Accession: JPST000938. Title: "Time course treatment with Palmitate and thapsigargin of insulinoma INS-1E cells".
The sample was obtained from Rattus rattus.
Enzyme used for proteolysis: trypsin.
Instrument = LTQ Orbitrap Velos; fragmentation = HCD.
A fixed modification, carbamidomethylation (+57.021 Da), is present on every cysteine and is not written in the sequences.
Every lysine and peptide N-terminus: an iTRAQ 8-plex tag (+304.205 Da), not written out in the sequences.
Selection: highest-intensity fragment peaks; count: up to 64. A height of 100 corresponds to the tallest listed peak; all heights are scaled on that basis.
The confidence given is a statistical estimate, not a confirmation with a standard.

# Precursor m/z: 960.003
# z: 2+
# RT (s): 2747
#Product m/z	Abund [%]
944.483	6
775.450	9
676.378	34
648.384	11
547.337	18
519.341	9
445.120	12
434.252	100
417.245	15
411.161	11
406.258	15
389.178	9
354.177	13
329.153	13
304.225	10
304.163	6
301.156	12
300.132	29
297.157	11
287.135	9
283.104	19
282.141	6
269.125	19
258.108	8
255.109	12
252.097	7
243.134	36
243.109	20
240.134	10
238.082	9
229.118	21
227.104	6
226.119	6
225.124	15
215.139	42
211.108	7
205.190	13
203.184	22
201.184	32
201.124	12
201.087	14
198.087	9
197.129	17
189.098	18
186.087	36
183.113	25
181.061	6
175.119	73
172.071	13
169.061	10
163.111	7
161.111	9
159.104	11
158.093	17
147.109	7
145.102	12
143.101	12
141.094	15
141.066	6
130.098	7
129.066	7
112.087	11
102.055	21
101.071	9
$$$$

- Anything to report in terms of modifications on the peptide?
  No, there is none to report.

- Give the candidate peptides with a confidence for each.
  #1 ELEVAEGGGQVELER (99%)

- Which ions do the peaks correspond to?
    175.119 y1
  304.163 y2
  417.245 y3
  944.483 y9
  434.252 b1
  547.337 b2
  676.378 b3
  775.450 b4
  158.093 y1-NH3
  287.135 y2-NH3
  406.258 a1
  519.341 a2
  648.384 a3
  172.071 internal GGG
  243.109 internal GGQ
  258.108 internal AEG
  300.132 internal GGGQ
  101.071 Imm-Q
  102.055 Imm-E
  112.087 Imm-R-NH3

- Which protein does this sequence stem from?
  Hsp90 co-chaperone Cdc37 (Cdc37, Q63692, Rattus norvegicus), residues 70 to 84.

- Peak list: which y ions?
  y1, y2, y3 and y9.